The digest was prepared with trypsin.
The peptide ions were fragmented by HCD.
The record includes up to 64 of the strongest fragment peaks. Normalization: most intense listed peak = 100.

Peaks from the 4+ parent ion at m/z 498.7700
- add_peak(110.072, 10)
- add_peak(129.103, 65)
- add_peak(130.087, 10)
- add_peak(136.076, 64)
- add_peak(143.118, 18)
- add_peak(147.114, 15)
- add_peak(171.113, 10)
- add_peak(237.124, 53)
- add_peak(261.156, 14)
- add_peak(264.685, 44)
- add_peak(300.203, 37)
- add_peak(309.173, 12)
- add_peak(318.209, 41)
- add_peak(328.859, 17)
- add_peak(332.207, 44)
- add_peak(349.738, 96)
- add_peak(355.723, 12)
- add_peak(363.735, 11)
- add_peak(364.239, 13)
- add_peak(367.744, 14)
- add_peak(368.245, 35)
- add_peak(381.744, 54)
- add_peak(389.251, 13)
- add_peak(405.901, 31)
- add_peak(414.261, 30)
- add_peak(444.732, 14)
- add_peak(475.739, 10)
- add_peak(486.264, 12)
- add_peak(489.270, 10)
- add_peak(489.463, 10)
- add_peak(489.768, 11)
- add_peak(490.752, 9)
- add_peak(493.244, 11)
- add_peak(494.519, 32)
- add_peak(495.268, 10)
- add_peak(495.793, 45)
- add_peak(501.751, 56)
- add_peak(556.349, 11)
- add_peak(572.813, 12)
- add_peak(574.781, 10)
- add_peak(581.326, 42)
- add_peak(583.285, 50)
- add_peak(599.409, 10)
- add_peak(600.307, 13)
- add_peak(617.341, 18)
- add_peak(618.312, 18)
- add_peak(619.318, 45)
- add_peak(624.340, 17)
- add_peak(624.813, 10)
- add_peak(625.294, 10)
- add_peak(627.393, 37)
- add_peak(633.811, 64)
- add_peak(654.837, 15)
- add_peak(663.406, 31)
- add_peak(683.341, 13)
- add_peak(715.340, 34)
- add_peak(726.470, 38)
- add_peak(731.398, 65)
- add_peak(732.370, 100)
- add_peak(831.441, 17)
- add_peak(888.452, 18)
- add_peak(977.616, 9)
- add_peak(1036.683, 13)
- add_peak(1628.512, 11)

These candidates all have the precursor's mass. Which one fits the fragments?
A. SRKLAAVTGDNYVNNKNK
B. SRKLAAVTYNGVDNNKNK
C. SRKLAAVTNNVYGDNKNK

Which one? B, SRKLAAVTYNGVDNNKNK. Matches among the b and y ions: 13 for A, 20 for B and 12 for C.

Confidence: confident
Interpreted peaks:
  732.370 y6
  129.103 y1-18
  136.076 imm. Y
  633.811 y11^2
  501.751 y9^2
  583.285 y10^2
  495.793 b9^2
  581.326 b11^2
  726.470 b7
  627.393 b6
  715.340 y6-17
  494.519 parent-17^4
  414.261 b8^2
  143.118 internal AV-28
  888.452 y8
  617.341 y5
  831.441 y7
  147.114 y1
  261.156 y2
  444.732 y8^2
  683.341 y12^2
  600.307 y5-17
  389.251 y3
  486.264 y4-17
  572.813 b11-17^2
  309.173 y5^2
  493.244 y9-17^2
  363.735 b7^2
  556.349 b5
  625.294 y11-17^2
  171.113 internal AV
  574.781 y10-17^2
  130.087 y1-17
  624.813 y11-18^2